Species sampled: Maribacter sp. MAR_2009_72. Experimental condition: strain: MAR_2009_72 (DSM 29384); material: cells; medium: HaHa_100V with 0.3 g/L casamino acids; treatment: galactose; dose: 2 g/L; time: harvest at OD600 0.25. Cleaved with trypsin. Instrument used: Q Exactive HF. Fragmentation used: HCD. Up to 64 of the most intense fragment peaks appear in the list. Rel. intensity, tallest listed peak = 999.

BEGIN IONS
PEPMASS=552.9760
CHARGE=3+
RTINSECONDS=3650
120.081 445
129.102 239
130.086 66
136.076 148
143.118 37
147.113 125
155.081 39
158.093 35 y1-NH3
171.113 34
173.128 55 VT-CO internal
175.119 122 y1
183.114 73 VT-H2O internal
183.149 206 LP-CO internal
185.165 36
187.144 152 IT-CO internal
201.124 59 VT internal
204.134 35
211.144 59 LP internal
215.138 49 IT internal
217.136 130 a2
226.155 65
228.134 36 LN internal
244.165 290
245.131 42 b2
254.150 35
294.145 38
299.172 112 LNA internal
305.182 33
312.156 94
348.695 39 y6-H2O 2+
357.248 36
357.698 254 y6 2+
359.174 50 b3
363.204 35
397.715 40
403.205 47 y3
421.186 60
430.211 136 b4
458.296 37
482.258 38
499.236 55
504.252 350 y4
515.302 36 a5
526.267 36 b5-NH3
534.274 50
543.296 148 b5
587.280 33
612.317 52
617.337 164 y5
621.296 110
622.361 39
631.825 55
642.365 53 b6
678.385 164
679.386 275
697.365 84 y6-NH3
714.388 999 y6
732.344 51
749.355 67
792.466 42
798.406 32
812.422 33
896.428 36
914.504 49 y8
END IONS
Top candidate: MLNAIVTSLPITNNR
Confidence: 0.99
Close rivals: none close
Molecular formula: C71H125N21O22S | Intensity explained: 54% | Bonds covered: 11 of 14 | Measured neutral mass: 1655.906 Da | Residues whose order the peaks leave open: M1-L2, S8-L9